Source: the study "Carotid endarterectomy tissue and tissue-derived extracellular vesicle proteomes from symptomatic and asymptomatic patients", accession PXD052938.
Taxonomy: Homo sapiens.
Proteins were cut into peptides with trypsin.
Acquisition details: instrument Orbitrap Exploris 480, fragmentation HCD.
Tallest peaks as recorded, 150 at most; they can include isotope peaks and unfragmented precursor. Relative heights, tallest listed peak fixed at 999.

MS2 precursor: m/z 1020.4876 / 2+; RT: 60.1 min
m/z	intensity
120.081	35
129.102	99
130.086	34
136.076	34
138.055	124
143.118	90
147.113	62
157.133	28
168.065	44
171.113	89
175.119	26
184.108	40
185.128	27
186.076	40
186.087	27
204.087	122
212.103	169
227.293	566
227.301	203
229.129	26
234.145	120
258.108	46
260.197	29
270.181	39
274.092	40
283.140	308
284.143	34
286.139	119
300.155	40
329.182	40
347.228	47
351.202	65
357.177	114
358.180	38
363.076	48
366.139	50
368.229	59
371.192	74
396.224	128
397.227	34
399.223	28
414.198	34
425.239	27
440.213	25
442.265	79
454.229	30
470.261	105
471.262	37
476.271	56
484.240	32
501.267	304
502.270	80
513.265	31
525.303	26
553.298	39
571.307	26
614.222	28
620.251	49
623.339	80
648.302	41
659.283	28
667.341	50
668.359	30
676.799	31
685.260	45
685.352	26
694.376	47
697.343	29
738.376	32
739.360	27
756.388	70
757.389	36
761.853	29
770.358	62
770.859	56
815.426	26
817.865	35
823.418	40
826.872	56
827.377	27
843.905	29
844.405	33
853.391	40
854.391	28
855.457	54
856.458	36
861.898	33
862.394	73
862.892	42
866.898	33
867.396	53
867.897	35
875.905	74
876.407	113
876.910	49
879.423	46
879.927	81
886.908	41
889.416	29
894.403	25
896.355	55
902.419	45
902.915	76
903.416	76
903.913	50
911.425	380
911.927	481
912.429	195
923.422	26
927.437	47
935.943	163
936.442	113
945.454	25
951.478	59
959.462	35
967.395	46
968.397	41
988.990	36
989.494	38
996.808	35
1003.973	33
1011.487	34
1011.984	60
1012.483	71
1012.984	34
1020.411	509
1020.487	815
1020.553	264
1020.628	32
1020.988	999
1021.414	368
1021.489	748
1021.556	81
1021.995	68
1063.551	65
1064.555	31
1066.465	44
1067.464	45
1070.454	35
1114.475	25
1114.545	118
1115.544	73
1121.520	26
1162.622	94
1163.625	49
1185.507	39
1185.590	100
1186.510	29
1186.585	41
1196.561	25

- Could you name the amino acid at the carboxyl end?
  The residue is serine (S).

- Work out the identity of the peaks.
  y5 = 501.267, y6 +M(ox) = 648.302, y10 = 1114.475, b2 +VA = 171.113, b3 +D = 286.139, b4 +A = 357.177, b5 +L = 470.261, b6 +T = 571.307, b7 +N = 685.352, b8 +A = 756.388, b9 +V = 855.457, b11 +AH = 1063.551, b12 +V = 1162.622, b15^2 +DDM(ox) = 770.358, b17^2 +PN = 875.905, b18^2 +A = 911.425, y5-17 = 484.240, y11-64 = 1121.520, b6-18 = 553.298, b7-18 = 667.341, b8-18 = 738.376, b8-17 = 739.360, b15-17^2 = 761.853, b17-18^2 = 866.898, b17-17^2 = 867.396, b18-18^2 = 902.419, b18-17^2 = 902.915, b19-17^2 = 959.462, a2 = 143.118, a4 = 329.182, a5 = 442.265, prec-18^2 = 1011.487, prec-17^2 = 1011.984, prec^2 = 1020.487, internal-ADA = 258.108, internal-PNA = 283.140, internal-DAL = 300.155, internal-ADAL = 371.192, internal-PNAL = 396.224, internal-PNA isotope = 284.143, b4 isotope = 358.180, internal-PNAL isotope = 397.227, b5 isotope = 471.262, y5 isotope = 502.270, b8 isotope = 757.389, b15^2 isotope = 770.859, b9 isotope = 856.458, b17-17^2 isotope = 867.897, b17^2 isotope = 876.407, b17^2 2nd isotope = 876.910, b18-17^2 isotope = 903.416, b18-17^2 2nd isotope = 903.913, b18^2 isotope = 911.927, b18^2 2nd isotope = 912.429, prec-17^2 isotope = 1012.483, prec-17^2 2nd isotope = 1012.984, prec^2 isotope = 1020.988, prec^2 2nd isotope = 1021.489, prec^2 3rd isotope = 1021.995, b11 isotope = 1064.555, b12 isotope = 1163.625

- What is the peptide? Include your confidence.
  VADALTNAVAHVDDM(ox)PNALS [0.99]

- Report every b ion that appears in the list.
  b2, b3, b4, b5, b6, b7, b8, b9, b11, b12, b15, b17 and b18.

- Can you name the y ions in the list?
  y5, y6 and y10.